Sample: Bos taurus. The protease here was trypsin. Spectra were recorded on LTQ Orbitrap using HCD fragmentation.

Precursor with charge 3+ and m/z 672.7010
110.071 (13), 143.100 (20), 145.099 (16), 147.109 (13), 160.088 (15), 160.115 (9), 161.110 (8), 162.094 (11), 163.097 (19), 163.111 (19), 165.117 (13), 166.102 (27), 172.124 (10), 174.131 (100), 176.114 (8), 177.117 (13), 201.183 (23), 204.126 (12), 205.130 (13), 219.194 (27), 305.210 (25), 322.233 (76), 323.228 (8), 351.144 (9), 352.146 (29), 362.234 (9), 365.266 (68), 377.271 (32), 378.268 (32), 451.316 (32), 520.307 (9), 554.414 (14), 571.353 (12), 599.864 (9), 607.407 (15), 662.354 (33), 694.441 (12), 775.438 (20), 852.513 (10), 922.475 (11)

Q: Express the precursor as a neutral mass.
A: The value is 2015.081 Da, the product of (m/z − 1.00728) and 3.

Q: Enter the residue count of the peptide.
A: Residue count: 13.

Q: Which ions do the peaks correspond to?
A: cleaved tag 305.210, b1 362.234, y1 451.316, y3 607.407, b3 662.354, y4 694.441, b4 775.438, y6 852.513, b5 922.475

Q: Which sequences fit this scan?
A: (itraq8)-GWNLM(ox)NQGTSGVK(itraq8)
Probability correct: 0.90